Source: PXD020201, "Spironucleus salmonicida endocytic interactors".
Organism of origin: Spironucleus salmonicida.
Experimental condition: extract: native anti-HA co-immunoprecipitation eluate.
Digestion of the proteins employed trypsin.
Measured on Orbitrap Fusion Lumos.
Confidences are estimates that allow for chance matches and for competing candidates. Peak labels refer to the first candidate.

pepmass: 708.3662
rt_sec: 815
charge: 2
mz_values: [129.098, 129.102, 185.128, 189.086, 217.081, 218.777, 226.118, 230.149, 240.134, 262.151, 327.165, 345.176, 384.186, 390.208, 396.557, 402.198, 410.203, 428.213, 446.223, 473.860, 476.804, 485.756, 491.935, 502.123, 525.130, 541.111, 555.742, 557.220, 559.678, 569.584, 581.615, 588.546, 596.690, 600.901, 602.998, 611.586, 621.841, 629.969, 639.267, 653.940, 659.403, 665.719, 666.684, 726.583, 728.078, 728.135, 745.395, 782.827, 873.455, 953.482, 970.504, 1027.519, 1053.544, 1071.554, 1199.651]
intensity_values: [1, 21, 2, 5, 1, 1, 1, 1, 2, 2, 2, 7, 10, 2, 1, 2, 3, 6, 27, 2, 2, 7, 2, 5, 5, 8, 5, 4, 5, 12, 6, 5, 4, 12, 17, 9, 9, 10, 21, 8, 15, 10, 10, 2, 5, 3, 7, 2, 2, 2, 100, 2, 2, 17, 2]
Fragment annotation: {"189.086": "a2+", "217.081": "b2+", "226.118": "internal-PQ", "230.149": "internal-KT", "262.151": "y2+", "327.165": "b3-H2O+", "345.176": "b3+", "384.186": "b7-H2O++", "390.208": "y3+", "428.213": "b4-H2O+", "446.223": "b4+", "485.756": "y8++", "745.395": "y6+", "873.455": "y7+", "953.482": "y8-NH3+", "970.504": "y8+", "1053.544": "y9-H2O+", "1071.554": "y9+", "1199.651": "y10+"}
Assignment: SEKTPQNLQQSR
Confidence in the match: very high
Modified residues: none; Monoisotopic mass: 1414.7165 Da; Precursor mass error: +1.0 ppm; Intensity explained: 46%; Source protein: Uncharacterized protein (SS50377_14288, V6LM02); Protein positions: 436-447